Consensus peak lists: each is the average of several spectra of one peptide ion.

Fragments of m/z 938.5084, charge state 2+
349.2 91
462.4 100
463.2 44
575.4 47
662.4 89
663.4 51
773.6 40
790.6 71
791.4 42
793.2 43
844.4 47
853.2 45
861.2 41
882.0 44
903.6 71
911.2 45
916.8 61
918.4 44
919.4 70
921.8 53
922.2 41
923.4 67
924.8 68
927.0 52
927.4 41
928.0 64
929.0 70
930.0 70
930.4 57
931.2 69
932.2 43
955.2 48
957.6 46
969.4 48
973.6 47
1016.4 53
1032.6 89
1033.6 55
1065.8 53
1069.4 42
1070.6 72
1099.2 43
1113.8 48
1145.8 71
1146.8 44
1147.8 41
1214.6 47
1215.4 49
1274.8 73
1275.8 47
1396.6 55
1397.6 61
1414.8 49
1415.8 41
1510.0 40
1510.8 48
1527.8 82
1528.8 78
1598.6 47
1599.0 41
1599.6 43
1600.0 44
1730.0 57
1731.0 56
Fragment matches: 349.2 [y3 +AMK], 462.4 [y4 +L], 575.4 [y5 +L], 662.4 [y6 +S], 790.6 [y7 +Q], 903.6 [y8 +L], 1032.6 [y9 +E], 1145.8 [y10 +I], 1274.8 [y11 +E], 844.4 [b8], 973.6 [b9 +E], 1214.6 [b11 +LQ], 1414.8 [b13 +SL], 1527.8 [b14 +L], 1599.0 [b15 +A], 1730.0 [b16 +M], 930.0 [precursor-H2O(2+)], 791.4 [y7 M+1], 1033.6 [y9 M+1], 1146.8 [y10 M+1], 1275.8 [y11 M+1], 1415.8 [b13 M+1], 1528.8 [b14 M+1], 1731.0 [b16 M+1]
Peptide: SSVQSLEIELQSLLAMK
Confidence: firm
Elemental formula: C81H142N20O28S
Calculated mass: 1875.0023 Da
Matched intensity: 43%
Cleavages seen: 11 of 16
Stretches of unproven order: S1-L6

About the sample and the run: The sample analysed here came from Danio rerio. Fragmentation was carried out by CID. Fragments were measured at unit resolution, so match them within 0.5 m/z.